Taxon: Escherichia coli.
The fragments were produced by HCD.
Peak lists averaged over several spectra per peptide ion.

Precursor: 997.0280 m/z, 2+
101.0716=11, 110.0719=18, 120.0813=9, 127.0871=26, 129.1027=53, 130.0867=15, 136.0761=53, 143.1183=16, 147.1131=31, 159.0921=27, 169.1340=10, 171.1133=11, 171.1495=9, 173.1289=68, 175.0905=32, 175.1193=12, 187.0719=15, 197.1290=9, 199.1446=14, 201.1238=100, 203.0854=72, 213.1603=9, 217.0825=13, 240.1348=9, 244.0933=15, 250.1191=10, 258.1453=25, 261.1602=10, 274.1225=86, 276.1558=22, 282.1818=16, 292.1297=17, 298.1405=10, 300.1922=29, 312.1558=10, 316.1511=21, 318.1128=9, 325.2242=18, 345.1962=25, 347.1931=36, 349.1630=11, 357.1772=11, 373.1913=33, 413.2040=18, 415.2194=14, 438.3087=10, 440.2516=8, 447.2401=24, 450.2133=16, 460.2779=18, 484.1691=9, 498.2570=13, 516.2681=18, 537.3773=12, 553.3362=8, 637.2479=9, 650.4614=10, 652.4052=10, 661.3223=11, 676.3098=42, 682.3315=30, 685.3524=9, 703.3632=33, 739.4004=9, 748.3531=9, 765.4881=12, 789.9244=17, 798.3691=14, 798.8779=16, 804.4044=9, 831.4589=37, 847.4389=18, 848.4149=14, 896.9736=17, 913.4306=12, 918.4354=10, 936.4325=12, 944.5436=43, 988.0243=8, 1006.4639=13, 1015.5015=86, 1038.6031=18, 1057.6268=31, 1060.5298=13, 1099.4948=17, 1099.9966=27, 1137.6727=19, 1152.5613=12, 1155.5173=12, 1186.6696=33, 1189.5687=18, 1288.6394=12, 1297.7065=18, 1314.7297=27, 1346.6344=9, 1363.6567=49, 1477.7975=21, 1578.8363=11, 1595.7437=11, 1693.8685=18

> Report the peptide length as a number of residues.
Its length is 17 residues.

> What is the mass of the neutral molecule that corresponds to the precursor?
1992.041 Da, found by subtracting 1.00728 from the m/z and multiplying the difference by 2.

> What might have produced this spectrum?
  SLVDTYQEILKNELAEK [very high]

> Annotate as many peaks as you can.
y1 +K (147.11); y2 +E (276.16); y3 +A (347.19); y4 +L (460.28); y6 +NE (703.36); y7 +K (831.46); y8 +L (944.54); y9 +I (1057.63); y10 +E (1186.67); y11 +Q (1314.73); y12 +Y (1477.80); y12++ (739.40); y13 +T (1578.84); y13++ (789.92); y14 +D (1693.87); y14++ (847.44); y15++ +V (896.97); b2 +SL (201.12); b3 +V (300.19); b4 +D (415.22); b5 +T (516.27); b8 +YQE (936.43); y1-H2O (129.10); y1-NH3 (130.09); y2-H2O (258.15); y6-H2O (685.35); y11-NH3 (1297.71); b3-H2O (282.18); b5-H2O (498.26); b6-H2O (661.32); a2 (173.13); precursor-H2O++ (988.02); int(VDT-H2O) (298.14); int(VDT) (316.15); int(NEL) (357.18); immonium Q (101.07); immonium Y (136.08)

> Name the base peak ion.
The annotation at m/z 201.1238 is b2, which stands for the first 2 residues (SL), charge 1+.

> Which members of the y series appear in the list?
y1, y2, y3, y4, y6, y7, y8, y9, y10, y11, y12, y13, y14 and y15.